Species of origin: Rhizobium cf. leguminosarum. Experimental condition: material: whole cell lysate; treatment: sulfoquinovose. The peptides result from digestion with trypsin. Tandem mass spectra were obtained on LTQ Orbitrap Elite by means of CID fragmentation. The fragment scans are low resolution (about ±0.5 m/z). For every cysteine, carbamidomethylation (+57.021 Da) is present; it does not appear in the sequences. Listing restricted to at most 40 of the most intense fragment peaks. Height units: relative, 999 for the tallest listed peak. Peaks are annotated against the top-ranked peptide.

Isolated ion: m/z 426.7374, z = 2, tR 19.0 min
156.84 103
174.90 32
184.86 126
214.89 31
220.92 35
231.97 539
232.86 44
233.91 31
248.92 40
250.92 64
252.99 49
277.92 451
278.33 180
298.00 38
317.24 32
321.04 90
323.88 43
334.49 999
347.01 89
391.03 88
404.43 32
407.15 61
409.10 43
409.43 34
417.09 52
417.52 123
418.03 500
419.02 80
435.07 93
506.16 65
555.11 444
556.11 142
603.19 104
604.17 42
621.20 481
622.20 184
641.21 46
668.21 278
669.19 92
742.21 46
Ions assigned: y1 +R (174.90) | y2 +G (231.97) | y3 +D (347.01) | y4 +A (418.03) | y5 +H (555.11) | y5(2+) (277.92) | y6 +I (668.21) | y6(2+) (334.49) | y7(2+) +I (391.03) | b2 +AI (184.86) | b3 +I (298.00) | b4 +H (435.07) | b5 +A (506.16) | b6 +D (621.20) | y2-NH3 (214.89) | b4-H2O (417.09) | b6-H2O (603.19) | a4 (407.15) | p-H2O(2+) (417.52) | y4 M+1 (419.02) | y5 M+1 (556.11) | b6 M+1 (622.20) | y6 M+1 (669.19)
Candidate: AIIHADGR
Est. probability: 99%
Elemental formula: C36H61N13O11
Calculated monoisotopic mass: 851.4613 Da